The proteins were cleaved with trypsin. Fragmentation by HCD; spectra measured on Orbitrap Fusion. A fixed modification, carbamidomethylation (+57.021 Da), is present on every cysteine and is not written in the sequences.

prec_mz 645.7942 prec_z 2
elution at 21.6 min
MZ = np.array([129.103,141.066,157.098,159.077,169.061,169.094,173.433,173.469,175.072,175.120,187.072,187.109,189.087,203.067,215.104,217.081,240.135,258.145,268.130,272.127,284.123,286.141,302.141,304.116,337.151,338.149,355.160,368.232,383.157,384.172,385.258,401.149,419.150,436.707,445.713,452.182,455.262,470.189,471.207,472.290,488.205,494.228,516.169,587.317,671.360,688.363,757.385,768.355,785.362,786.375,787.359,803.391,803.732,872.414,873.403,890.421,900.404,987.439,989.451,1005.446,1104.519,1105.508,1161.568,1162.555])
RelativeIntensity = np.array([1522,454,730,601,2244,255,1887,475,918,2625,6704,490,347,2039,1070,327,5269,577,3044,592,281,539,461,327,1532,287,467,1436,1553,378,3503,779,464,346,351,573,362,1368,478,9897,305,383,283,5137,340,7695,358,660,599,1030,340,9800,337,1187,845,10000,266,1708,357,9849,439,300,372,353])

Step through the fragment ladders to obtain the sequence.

With a charge of 2+, the precursor at m/z 645.7942 amounts to 1289.574 Da as a neutral molecule.

y series from the C-terminal end, starting value H2O + H+ (19.018):
y1 175.120: +156.102 = R
y3 385.258: +210.138 = a gap, perhaps L/I + P
y4 472.290: +87.032 = S
y5 587.317: +115.027 = D
y6 688.363: +101.046 = T
y7 803.391: +115.028 = tentatively D
y8 890.421: +87.030 = S
y9 1005.446: +115.025 = D
y10 1104.519: +99.073 = V
Mass difference, last y ion to MH+: 186.06 = a gap, perhaps W, or A + D, or E + G

Stepping through the b ions from the N-terminus, beginning from a proton (1.007):
b? 187.072: +186.065 = a gap, perhaps W, or A + D, or E + G
b? 286.141: +99.069 = V
b? 488.205: +202.064 = a gap, perhaps A + M, or D + S

Putting the steps together: <gap 186.065>VDS<gap 115.028>TDS<gap 210.138>R. This is not a full sequence.

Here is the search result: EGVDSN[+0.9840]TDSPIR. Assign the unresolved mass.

186.065: EG, 186.064 by calculation
115.028: N[+0.9840], 115.027 by calculation
210.138: PI, 210.137 by calculation
Peptide mass: 1289.574 Da (calculated).

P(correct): 99%
Labelled peaks: 890.421 = y8+, 472.290 = y4+, 1005.446 = y9+, 803.391 = y7+, 688.363 = y6+, 187.072 = b2+, 587.317 = y5+, 385.258 = y3+, 268.130 = b3-H2O+, 175.120 = y1+, 169.061 = b2-H2O+, 203.067 = internal DS, 987.439 = y9-H2O+, 383.157 = b4-H2O+, 129.103 = internal GV-CO, 368.232 = y3-NH3+, 470.189 = b5-H2O+, 872.414 = y8-H2O+, 215.104 = internal VD, 175.072 = internal DS-CO, 873.403 = y8-NH3+, 157.098 = internal GV, 159.077 = a2+, 272.127 = internal GVD, 258.145 = a3+, 286.141 = b3+, 187.109 = internal VD-CO, 1104.519 = y10+, 494.228 = y9-H2O++, 455.262 = y4-NH3+, 445.713 = y8++, 189.087 = internal N[+0.9840]T-CO, 436.707 = y8-H2O++, 304.116 = internal SN[+0.9840]T, 217.081 = internal N[+0.9840]T, 488.205 = b5+